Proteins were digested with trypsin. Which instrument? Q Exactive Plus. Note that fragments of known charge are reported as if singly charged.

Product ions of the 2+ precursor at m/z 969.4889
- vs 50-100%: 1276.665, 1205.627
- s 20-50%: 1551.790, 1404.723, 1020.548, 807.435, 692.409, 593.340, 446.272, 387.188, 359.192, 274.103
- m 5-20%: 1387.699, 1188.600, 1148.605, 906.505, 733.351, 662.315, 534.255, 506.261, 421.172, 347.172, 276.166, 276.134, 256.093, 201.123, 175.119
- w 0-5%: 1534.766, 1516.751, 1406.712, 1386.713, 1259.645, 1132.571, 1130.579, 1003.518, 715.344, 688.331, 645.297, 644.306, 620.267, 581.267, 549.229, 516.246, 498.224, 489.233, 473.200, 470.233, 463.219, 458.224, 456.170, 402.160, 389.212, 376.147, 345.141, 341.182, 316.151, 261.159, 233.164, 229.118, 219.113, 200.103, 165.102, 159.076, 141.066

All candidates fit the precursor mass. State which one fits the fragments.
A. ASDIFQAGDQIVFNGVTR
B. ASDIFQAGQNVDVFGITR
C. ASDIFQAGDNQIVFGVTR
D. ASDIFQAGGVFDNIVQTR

Which one? B, ASDIFQAGQNVDVFGITR.

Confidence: 99%
Annotation:
141.07 → b2-H2O
159.08 → b2
175.12 → y1
200.10 → internal QA
201.12 → internal DI-CO
229.12 → internal DI
233.16 → internal IF-CO
256.09 → b3-H2O
261.16 → internal IF
274.10 → b3
276.13 → internal FQ
276.17 → y2
316.15 → internal SDI
347.17 → internal FQA
359.19 → a4
387.19 → b4
446.27 → y4
463.22 → internal SDIF
506.26 → a5
516.25 → b5-H2O
534.26 → b5
593.34 → y5
644.31 → b6-H2O
662.32 → b6
692.41 → y6
715.34 → b7-H2O
733.35 → b7
807.44 → y7
906.51 → y8
1003.52 → y9-NH3
1020.55 → y9
1148.61 → y10
1188.60 → y11-NH3
1205.63 → y11
1259.65 → y12-NH3
1276.67 → y12
1386.71 → y13-H2O
1387.70 → y13-NH3
1404.72 → y13
1534.77 → y14-NH3
1551.79 → y14